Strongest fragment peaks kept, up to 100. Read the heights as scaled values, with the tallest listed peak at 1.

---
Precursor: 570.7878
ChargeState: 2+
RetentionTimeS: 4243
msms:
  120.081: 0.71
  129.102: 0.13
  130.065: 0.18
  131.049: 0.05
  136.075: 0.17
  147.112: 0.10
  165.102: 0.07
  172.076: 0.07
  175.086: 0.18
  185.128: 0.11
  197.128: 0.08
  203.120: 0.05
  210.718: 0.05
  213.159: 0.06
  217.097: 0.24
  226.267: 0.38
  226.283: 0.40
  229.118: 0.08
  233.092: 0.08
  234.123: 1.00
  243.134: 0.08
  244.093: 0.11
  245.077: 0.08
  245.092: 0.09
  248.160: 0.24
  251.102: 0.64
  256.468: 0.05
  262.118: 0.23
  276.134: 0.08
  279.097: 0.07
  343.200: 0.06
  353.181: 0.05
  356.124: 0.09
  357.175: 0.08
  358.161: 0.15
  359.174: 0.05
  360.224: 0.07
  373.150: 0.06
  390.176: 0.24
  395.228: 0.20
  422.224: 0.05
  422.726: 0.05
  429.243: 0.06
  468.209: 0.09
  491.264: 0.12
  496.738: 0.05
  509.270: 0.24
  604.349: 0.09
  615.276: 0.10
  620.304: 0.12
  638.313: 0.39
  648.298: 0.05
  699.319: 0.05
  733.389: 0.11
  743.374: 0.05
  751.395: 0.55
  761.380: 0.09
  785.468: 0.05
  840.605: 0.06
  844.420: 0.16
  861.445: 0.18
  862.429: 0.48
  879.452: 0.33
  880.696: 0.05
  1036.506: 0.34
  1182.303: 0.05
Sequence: NFQIENFTK (almost certain)
PTMs: none; Formula: C52H77N13O16; Precursor mass error: -0.1 ppm; Intensity explained: 55%; Bonds covered: 7 of 8; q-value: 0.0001; Measured neutral mass: 1139.561 Da; Residues the ladder does not order: N1-F2
Fragment ions: 147.112 y(1) +K, 248.160 y(2) +T, 395.228 y(3) +F, 509.270 y(4) +N, 638.313 y(5) +E, 751.395 y(6) +I, 879.452 y(7) +Q, 262.118 b(2) +NF, 390.176 b(3) +Q, 129.102 y(1)-H2O, 491.264 y(4)-H2O, 620.304 y(5)-H2O, 733.389 y(6)-H2O, 861.445 y(7)-H2O, 862.429 y(7)-NH3, 245.092 b(2)-NH3, 373.150 b(3)-NH3, 615.276 b(5)-NH3, 234.123 a(2), 243.134 internal IE, 244.093 internal EN, 276.134 internal FQ, 357.175 internal IEN, 120.081 Imm-F

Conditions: The study's record names Synechocystis sp. PCC 6803 and Chlamydomonas reinhardtii. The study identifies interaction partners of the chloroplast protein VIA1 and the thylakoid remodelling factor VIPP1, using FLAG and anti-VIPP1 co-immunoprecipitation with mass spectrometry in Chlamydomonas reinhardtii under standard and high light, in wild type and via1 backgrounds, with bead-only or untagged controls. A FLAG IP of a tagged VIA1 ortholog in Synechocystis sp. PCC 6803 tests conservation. Protease used: trypsin. Peptide fragmentation: HCD.